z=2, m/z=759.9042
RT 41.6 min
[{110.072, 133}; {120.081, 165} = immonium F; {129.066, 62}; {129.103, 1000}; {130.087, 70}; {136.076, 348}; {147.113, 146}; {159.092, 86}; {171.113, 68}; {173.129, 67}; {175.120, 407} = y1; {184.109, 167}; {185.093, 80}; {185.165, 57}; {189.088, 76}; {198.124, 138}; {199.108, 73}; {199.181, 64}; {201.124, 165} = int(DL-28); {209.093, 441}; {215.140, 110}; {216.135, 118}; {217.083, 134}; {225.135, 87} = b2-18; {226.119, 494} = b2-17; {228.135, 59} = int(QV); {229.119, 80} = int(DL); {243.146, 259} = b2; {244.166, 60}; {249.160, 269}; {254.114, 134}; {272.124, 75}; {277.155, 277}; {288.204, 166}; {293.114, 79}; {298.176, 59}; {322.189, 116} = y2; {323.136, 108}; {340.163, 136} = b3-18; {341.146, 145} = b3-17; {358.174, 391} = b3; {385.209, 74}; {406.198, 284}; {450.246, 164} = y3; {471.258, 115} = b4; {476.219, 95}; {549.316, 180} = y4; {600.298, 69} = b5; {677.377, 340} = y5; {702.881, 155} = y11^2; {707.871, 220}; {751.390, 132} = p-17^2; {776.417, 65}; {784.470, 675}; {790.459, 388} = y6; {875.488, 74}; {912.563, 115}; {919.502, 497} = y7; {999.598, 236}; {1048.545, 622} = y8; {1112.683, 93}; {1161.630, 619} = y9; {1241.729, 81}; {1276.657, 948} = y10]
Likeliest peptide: NKDLEEIQVQFR (near certain)
Elemental formula: C66H107N19O22; Calculated monoisotopic mass: 1517.7838 Da; Mass error: +6.6 ppm; Matched intensity: 50%; Backbone bonds with an ion: 11 of 11; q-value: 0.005; Measured neutral mass: 1517.794 Da; Peptide ends: one end was not made by the enzyme

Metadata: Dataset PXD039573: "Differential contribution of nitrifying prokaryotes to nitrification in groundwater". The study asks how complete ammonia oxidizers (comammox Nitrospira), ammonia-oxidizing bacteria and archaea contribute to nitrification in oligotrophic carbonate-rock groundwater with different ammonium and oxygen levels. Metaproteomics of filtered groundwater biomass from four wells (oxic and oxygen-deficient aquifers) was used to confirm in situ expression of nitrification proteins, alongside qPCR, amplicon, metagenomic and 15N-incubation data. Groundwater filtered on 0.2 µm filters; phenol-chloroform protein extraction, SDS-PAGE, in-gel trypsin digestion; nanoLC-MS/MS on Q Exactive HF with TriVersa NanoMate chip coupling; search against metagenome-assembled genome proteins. Sample details: material: groundwater filter biomass (0.2 µm); setting: karstic carbonate rock aquifer groundwater; extract: phenol-chloroform protein extract, in-gel tryptic digest. Digestion of the proteins employed trypsin. Run on Q Exactive HF, fragmented with HCD.